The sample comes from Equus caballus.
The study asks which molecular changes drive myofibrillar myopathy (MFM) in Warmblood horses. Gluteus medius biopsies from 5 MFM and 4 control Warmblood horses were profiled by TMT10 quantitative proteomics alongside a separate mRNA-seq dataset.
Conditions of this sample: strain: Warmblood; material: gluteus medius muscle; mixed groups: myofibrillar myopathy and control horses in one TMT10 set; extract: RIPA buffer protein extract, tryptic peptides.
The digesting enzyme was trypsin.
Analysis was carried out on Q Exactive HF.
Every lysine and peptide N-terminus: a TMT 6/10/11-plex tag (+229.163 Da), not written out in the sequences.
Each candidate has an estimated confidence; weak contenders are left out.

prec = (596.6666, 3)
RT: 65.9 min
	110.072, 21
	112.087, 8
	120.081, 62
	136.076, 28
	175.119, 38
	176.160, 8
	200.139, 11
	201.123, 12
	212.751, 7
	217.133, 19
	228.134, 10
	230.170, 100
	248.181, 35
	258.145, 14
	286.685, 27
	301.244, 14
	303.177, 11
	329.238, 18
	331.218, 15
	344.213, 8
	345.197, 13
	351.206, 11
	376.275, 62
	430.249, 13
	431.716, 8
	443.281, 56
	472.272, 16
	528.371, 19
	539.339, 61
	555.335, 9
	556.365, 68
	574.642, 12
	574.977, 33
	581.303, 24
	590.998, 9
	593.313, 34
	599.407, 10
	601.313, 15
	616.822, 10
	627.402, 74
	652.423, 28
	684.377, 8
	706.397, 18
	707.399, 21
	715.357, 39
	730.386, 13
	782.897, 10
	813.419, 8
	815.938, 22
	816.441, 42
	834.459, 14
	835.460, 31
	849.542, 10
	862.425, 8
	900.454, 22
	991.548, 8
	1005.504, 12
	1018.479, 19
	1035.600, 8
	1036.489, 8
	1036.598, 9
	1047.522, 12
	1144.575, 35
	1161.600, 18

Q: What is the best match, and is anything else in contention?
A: VNLAPFSEELRQR
ID confidence: high, 99%

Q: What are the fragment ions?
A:
Imm-R-NH3	112.087
Imm-F	120.081
y1	175.119
NL-CO internal	200.139
NL internal	228.134
intact tag	230.170
y4^2+	286.685
a1	301.244
y2	303.177
b1	329.238
y5^2+	351.206
b2	443.281
a3	528.371
b3-NH3	539.339
y4-NH3	555.335
b3	556.365
y9^2+	581.303
parent-NH3^3+	590.998
a4	599.407
y10^2+	616.822
b4	627.402
y5-NH3	684.377
y12^2+	730.386
y6-NH3	813.419
y7-NH3	900.454
y8-NH3	1047.522
y9-NH3	1144.575
y9	1161.600

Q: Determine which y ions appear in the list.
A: y1, y2, y4, y5, y9, y10 and y12.